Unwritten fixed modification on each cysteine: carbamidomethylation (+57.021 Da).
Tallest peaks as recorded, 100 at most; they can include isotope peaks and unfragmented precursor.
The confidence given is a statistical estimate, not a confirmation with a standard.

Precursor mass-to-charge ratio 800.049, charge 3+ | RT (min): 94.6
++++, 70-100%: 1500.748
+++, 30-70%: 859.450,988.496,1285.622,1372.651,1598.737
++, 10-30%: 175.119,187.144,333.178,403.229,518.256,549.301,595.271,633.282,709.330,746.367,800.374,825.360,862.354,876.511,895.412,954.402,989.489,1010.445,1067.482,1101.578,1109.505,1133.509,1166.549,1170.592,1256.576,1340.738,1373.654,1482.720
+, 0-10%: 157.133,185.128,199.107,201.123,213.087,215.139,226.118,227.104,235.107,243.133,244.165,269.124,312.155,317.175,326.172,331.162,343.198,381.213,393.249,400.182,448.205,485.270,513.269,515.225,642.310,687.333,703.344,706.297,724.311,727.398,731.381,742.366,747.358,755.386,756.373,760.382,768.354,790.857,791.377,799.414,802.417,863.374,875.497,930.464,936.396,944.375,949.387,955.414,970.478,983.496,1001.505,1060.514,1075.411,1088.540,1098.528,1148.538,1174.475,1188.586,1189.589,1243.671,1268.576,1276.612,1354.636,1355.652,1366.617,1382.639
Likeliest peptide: IASPGNYTVDDVVLETEFDGEK
Assignment confidence: confident, 99%
Molecular formula: C105H160N24O40
Theoretical neutral mass: 2397.1224 Da
Share of listed intensity explained: 14%
Bond coverage: 11 of 21
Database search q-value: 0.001
Neutral mass: 2397.125 Da
Cleavage: one end was not made by the enzyme
Order not shown by the fragments: I1-A2, S3-Y7, T8-D11, G20-K22
Interpreted peaks: [(1067.482, "y9"), (825.360, "y7"), (595.271, "y5"), (954.402, "y8"), (1133.509, "b11"), (1166.549, "y10"), (333.178, "y3"), (448.205, "y4"), (936.396, "y8-18"), (724.311, "y6"), (185.128, "b2"), (703.344, "b7"), (244.165, "a3"), (706.297, "y6-18"), (157.133, "a2"), (1148.538, "y10-18")]

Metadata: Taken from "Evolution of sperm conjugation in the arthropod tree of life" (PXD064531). Protease used: trypsin. The mass spectrometer used for acquisition was Orbitrap Fusion Lumos.